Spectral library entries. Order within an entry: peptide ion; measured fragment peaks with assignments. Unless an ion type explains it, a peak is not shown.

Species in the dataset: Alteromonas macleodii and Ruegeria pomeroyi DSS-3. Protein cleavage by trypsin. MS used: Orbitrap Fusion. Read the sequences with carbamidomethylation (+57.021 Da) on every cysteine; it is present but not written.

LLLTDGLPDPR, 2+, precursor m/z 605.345
175.119  110 y1
187.144  21 internal LT-CO
199.180  256 a2
215.139  34 internal LT
227.175  244 b2
255.145  39 y2-NH3
272.171  999 y2
387.187  25 internal LTDG
484.253  40 y4
579.324  68 y5-H2O
595.347  21 b6-H2O
654.356  86 y6
769.383  71 y7
870.431  120 y8
983.515  92 y9
Certainty: firm, 99%